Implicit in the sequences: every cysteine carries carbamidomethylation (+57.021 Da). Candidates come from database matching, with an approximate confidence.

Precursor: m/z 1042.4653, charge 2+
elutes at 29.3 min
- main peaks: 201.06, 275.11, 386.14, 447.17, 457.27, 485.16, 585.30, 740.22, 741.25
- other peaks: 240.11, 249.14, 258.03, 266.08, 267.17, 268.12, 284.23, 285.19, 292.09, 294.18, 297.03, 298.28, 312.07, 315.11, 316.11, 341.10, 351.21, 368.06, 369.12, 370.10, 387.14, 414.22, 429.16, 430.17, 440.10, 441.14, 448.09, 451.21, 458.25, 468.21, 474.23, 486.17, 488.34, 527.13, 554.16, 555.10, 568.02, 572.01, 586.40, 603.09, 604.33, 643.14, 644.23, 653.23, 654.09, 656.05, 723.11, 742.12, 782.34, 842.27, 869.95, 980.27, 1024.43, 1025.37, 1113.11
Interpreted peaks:
447.17 y3 +YQH
740.22 y6 +PPV
201.06 b2 +AE
258.03 b3 +G
386.14 b4 +Q
485.16 b5 +V
266.08 y2-H2O
429.16 y3-H2O
430.17 y3-NH3
240.11 b3-H2O
368.06 b4-H2O
369.12 b4-NH3
468.21 b5-NH3
554.16 b6-H2O
653.23 b7-H2O
782.34 b8-H2O
457.27 a5
448.09 y3 13C
486.17 b5 13C
Rank 1: AEGQVSVEGDDQEPPVYQH (99%)
Mods: none
Elemental formula: C88H130N24O35
Mass error: +1.4 ppm
Cleavages seen: 6 of 18
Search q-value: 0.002
Protein's organism: Bacillus subtilis
Observed mass: 2082.916 Da
Specificity: one end was not made by the enzyme

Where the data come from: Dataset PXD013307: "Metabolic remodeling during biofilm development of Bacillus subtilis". Sample source (organism): Bacillus subtilis subsp. subtilis NCIB 3610 = ATCC 6051 = DSM 10. Sample details: strain: NCIB 3610; material: pellicle biofilm cells; time: 28 h. Protease for the digest: trypsin. Ions fragmented via HCD. MS2 resolution: low (0.5 m/z tolerance).